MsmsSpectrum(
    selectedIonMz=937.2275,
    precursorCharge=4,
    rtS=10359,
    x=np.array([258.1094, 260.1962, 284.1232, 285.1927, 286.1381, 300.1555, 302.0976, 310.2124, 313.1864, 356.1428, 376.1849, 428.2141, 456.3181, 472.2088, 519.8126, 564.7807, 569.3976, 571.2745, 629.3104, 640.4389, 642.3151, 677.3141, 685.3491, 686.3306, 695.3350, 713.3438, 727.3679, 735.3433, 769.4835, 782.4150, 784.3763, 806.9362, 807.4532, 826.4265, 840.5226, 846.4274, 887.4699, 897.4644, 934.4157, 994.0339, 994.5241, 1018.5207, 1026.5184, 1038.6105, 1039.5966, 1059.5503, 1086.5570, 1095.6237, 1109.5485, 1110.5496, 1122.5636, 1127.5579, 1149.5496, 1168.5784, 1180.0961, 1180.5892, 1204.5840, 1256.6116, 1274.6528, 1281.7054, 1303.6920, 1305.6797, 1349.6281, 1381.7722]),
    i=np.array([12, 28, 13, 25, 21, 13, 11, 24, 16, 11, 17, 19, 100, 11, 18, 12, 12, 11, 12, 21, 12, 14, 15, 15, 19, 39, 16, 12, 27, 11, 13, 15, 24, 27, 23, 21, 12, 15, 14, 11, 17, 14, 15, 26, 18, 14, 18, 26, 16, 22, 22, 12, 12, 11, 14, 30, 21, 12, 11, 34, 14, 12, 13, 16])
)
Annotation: int. GAE 258.11; y2 260.20; a4 285.19; int. GLD 286.14; int. LDA 300.16; int. DAD 302.10; int. PIV 310.21; b4 313.19; int. FID 376.18; b5 428.21; y4 456.32; y10(2+) 519.81; y5 569.40; y6 640.44; a8 685.35; b8-18 695.34; b8 713.34; y7 769.48; y16(2+) 806.94; b9 826.43; y8 840.52; b10 897.46; y19(2+) 994.03; b11 1026.52; y10 1038.61; y11 1095.62; b12-18 1109.55; b12-18 isotope 1110.55; y22(2+) 1122.56; b12 1127.56; y23(2+) 1180.10; y23(2+) isotope 1180.59; b13-18 1256.61; y13 1303.69
Putative peptide: AAGLDADVIAETFIDGAELTC[+57.0215]PIVGEGPTAEALPVIK, carrying a sodium ion in place of a proton (+21.982 Da) at an undetermined site (confidence 0.90)
From protein: D-alanine--D-alanine ligase (ddl, Q1LIM8); Position in protein: 175-211; Protein's organism: Cupriavidus metallidurans; Precursor neutral mass: 3744.881 Da

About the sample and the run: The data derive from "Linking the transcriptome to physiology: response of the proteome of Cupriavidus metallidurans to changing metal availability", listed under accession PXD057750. The sample was sourced from Cupriavidus metallidurans CH34. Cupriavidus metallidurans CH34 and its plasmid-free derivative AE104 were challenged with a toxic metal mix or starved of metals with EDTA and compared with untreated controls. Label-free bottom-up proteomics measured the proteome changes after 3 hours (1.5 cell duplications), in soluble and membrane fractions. Recorded for this sample: medium: Tris-buffered mineral salt medium with sodium gluconate. The protease here was trypsin. Peptides were fragmented with HCD and the spectra were recorded on Orbitrap Exploris 480.